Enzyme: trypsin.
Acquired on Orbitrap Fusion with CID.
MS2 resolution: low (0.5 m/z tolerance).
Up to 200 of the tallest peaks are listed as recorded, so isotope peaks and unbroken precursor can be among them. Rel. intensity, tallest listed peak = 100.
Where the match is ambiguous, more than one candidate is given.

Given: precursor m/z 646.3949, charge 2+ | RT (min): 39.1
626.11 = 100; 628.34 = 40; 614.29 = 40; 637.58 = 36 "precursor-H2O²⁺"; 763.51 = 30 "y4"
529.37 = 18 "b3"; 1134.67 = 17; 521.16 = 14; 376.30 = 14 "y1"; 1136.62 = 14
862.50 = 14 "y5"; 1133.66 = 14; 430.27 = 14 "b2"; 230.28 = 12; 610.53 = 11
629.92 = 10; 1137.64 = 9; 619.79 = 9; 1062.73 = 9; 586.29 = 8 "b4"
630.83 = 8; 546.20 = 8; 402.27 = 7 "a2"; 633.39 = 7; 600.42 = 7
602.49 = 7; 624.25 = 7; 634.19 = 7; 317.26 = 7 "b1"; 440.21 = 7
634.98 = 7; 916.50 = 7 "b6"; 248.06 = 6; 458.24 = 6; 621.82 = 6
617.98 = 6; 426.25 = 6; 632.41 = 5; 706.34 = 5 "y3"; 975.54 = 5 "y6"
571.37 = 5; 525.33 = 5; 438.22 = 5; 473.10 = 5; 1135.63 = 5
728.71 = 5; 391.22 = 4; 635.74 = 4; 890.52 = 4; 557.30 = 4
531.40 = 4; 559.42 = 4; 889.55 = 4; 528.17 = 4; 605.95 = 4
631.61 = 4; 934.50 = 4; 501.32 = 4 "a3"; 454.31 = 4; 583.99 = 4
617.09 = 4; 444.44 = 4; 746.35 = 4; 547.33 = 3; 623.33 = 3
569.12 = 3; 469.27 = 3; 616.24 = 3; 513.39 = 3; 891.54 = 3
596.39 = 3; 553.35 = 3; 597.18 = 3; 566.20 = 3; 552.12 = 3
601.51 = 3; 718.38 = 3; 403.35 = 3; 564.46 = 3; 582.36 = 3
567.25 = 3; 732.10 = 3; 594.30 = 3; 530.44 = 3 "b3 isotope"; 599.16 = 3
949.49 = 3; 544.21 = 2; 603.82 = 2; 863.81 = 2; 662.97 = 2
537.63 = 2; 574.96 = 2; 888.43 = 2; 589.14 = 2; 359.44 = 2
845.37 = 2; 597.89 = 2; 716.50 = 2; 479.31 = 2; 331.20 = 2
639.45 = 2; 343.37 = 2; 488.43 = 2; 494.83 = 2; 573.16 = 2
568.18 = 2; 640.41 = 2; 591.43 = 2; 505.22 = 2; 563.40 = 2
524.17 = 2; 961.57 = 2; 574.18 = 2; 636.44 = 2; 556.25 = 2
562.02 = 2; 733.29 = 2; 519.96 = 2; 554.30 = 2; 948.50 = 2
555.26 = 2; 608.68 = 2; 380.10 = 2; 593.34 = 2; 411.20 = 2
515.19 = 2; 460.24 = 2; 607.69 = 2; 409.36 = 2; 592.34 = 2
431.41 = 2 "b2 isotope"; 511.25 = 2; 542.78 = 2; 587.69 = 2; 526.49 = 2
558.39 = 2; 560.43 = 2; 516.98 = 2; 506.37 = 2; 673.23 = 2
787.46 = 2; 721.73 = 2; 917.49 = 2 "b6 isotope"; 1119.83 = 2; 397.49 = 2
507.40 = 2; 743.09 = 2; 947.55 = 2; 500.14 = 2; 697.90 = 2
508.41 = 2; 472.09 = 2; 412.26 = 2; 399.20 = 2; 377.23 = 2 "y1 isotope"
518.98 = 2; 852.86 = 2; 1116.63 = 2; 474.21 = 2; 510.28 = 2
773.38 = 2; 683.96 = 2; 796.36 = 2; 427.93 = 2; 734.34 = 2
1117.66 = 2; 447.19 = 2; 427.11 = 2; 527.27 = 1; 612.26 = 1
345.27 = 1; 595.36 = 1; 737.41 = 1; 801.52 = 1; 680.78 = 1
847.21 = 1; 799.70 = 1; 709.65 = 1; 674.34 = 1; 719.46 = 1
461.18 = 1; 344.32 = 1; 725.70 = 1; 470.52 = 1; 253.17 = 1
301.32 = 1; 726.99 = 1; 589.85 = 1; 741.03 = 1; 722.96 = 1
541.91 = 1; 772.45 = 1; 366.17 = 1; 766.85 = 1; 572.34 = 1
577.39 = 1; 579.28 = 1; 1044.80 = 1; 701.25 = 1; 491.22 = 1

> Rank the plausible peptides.
(tmt)-SLVGC(cam)K(ac)K(tmt) [99%]

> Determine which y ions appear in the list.
y1, y3, y4, y5 and y6.

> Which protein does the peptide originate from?
CASP8-associated protein 2 (CASP8AP2, Q9UKL3), residues 1207 to 1213.

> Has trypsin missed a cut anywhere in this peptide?
None.

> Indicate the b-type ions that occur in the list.
b1, b2, b3, b4 and b6.